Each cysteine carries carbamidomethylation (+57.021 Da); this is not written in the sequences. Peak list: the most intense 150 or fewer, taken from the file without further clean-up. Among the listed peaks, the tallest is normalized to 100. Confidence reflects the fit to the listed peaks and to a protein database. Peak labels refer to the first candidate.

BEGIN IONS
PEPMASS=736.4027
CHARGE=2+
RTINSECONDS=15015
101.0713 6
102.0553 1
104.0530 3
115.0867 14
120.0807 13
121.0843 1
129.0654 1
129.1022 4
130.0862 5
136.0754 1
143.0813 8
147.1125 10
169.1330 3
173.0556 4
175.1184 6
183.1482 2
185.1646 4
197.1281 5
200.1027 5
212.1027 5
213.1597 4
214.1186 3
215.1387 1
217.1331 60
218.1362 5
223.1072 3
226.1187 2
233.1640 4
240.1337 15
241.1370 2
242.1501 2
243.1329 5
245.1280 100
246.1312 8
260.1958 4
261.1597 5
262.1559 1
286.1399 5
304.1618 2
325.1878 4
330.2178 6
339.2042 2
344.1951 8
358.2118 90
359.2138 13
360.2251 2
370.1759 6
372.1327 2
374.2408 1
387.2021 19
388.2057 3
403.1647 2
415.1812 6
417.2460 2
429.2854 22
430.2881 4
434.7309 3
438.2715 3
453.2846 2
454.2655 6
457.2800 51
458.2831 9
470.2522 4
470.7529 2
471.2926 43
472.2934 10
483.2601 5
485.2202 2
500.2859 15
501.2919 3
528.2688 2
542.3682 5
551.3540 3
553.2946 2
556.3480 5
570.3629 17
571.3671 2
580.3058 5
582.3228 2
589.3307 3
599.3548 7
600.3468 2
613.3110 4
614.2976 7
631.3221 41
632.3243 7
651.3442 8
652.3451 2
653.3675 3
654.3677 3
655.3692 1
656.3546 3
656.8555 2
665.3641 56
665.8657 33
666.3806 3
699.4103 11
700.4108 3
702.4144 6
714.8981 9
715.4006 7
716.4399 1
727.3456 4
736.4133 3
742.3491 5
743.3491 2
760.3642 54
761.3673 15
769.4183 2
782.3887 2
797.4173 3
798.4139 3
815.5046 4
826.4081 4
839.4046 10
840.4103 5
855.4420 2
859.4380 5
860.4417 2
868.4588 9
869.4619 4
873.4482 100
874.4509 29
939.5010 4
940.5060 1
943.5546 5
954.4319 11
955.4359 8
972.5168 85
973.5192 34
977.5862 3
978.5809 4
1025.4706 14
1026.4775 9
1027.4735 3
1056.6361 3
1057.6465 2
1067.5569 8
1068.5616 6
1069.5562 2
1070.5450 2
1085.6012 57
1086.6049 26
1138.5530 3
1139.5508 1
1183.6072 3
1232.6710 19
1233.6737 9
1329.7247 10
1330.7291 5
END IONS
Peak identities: 102.0553: immonium E | 115.0867: a1 | 120.0807: immonium F | 121.0843: immonium F 13C | 129.1022: y1-H2O | 130.0862: y1-NH3 | 143.0813: b1 | 147.1125: y1 | 185.1646: int(LV-CO) | 212.1027: int(PN) | 213.1597: int(LV) | 215.1387: int(LE-CO) | 217.1331: int(PF-CO) | 218.1362: int(PF-CO) 13C | 233.1640: int(FL-CO) | 240.1337: b2 | 241.1370: b2 13C | 243.1329: int(LE) | 245.1280: int(PF) | 246.1312: int(PF) 13C | 260.1958: y2 | 261.1597: int(FL) | 325.1878: int(PNL) | 358.2118: int(PFL) | 359.2138: int(PFL) 13C | 360.2251: int(FLV) | 372.1327: int(CPN) | 374.2408: y3 | 387.2021: b3 | 388.2057: b3 13C | 403.1647: int(LEC) | 453.2846: y4-H2O | 454.2655: y4-NH3 | 457.2800: int(PFLV) | 458.2831: int(PFLV) 13C | 471.2926: y4 | 472.2934: a4 | 485.2202: int(CPNL) | 500.2859: b4 | 501.2919: b4 13C | 570.3629: int(PFLVL) | 571.3671: int(PFLVL) 13C | 599.3548: b5 | 614.2976: y5-NH3 | 631.3221: y5 | 632.3243: y5 13C | 656.3546: y11-H2O 2+ | 656.8555: y11-H2O 2+ 13C | 665.3641: y11 2+ | 665.8657: y11 2+ 13C | 699.4103: int(PFLVLE) | 700.4108: int(PFLVLE) 13C | 742.3491: y6-H2O | 743.3491: y6-H2O 13C | 760.3642: y6 | 761.3673: y6 13C | 855.4420: y7-H2O | 873.4482: y7 | 874.4509: y7 13C | 972.5168: y8 | 973.5192: y8 13C | 1085.6012: y9 | 1086.6049: y9 13C | 1232.6710: y10 | 1233.6737: y10 13C | 1329.7247: y11 | 1330.7291: y11 13C
Candidates, best first:
1) [+43.0058]-VPFLVLECPNLK, secure
Mods: carbamylation on the N-terminus; Chemical formula: C68H110N16O18S; Error: +0.3 ppm; Backbone bonds with an ion: 11 of 11; Protein's organism: Homo sapiens; Order taken from the database: none

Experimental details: The biological source of the sample is Homo sapiens. Experimental condition: material: cell line; strain: 59M. The protease used was trypsin. Fragmentation = HCD.